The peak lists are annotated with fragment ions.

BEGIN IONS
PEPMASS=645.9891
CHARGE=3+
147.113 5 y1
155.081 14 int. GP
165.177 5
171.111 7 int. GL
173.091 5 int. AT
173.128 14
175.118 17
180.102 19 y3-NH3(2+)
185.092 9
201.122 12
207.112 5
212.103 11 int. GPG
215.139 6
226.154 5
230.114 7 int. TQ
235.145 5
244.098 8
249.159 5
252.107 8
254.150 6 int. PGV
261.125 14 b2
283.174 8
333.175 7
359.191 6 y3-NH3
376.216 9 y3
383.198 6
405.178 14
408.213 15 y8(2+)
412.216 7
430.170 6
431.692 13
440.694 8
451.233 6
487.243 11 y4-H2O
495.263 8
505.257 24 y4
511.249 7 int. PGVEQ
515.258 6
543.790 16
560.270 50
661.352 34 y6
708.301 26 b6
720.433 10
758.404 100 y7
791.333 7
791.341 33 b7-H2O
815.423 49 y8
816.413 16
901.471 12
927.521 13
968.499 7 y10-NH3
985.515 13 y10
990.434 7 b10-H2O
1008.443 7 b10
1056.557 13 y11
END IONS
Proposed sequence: LM(ox)ATQM(ox)TAAGLGPGVEQTK (0.99)
Mods: oxidation on M2 and oxidation on M6
Molecular formula: C80H138N22O29S2
Backbone bonds with an ion: 11 of 18
Species: Homo sapiens

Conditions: Species: Homo sapiens. Sample conditions: material: cells; extract: streptavidin pull-down of biotinylated proteins. Enzyme: trypsin. The instrument in this experiment was Q Exactive HF. Fragment peaks have been charge-reduced to 1+ wherever their charge could be determined.